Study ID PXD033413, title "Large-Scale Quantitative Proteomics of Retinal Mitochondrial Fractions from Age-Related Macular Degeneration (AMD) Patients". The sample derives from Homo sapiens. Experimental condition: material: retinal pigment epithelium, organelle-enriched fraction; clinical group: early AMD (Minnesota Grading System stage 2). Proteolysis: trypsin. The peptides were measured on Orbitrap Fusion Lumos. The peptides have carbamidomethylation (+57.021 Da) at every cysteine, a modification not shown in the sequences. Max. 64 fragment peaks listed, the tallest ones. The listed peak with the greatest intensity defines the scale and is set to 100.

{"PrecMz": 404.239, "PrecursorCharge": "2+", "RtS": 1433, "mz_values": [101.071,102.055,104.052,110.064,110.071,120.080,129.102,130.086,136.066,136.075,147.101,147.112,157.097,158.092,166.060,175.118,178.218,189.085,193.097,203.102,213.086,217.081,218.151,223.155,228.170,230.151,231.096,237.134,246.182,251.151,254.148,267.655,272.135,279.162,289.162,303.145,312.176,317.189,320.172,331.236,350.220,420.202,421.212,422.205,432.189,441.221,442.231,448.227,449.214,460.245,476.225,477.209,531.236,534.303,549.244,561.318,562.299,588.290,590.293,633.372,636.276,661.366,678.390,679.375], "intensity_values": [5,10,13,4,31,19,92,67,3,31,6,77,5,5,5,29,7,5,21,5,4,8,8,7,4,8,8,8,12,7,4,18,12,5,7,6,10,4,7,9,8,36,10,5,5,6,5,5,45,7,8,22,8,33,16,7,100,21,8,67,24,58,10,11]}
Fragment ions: b5 at 562.299; y1-H2O at 129.102; y1 at 147.112; a6 at 633.372; y1-NH3 at 130.086; b6 at 661.366; a5 at 534.303; immonium F at 120.080; y2 at 246.182; y6 at 679.375; y2-H2O at 228.170
Likeliest peptide: KNTAFVK
Estimated probability: 50%
Other possibilities: none
Neutral mass: 806.463 Da